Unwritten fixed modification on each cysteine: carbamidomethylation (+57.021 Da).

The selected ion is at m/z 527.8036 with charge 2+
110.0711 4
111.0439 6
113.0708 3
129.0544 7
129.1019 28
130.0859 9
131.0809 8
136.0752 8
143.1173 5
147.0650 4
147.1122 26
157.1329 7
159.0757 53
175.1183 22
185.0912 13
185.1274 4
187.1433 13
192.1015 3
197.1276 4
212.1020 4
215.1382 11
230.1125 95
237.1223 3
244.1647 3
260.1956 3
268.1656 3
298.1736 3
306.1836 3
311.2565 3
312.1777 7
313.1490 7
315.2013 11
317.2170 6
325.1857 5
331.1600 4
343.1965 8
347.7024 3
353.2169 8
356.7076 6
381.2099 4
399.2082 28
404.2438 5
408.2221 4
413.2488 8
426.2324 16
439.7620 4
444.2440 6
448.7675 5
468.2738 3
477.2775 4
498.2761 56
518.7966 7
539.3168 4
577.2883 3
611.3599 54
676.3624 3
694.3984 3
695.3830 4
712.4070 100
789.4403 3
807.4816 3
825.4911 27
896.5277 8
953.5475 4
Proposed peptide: TGALTIVSHR
Confidence: 99%
Modified residues: none
Chemical formula: C45H79N15O14
Explained intensity: 78%
Bonds covered: 9 of 9
Protein match: Aspartate aminotransferase, cytoplasmic (aatB, Q54SF7)
Location: 293-302
Observed mass: 1053.593 Da
Annotation:
- y1, 175.1183
- y2, 312.1777
- y3, 399.2082
- y4, 498.2761
- y5, 611.3599
- y5^2, 306.1836
- y6, 712.4070
- y6^2, 356.7076
- y7, 825.4911
- y7^2, 413.2488
- y8, 896.5277
- y8^2, 448.7675
- y9, 953.5475
- y9^2, 477.2775
- b2, 159.0757
- b3, 230.1125
- b4, 343.1965
- b5, 444.2440
- y6-H2O, 694.3984
- y6-NH3, 695.3830
- y6-H2O^2, 347.7024
- y7-H2O, 807.4816
- y7-H2O^2, 404.2438
- y8-H2O^2, 439.7620
- y9-H2O^2, 468.2738
- b3-H2O, 212.1020
- b4-H2O, 325.1857
- b5-H2O, 426.2324
- b6-H2O, 539.3168
- a2, 131.0809
- a4, 315.2013
- p-H2O^2, 518.7966
- AL-CO internal, 157.1329
- AL internal, 185.1274
- LT-CO internal, 187.1433
- LT-H2O internal, 197.1276
- LT internal, 215.1382
- Imm-H, 110.0711

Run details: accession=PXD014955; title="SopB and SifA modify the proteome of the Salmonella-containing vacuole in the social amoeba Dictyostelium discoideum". The study's record names Dictyostelium discoideum and Salmonella enterica subsp. enterica serovar Typhimurium str. 14028S. Sample details: fraction: gel slice 6. The protein sample was treated with trypsin for digestion. How were the spectra acquired? On Q Exactive, using HCD.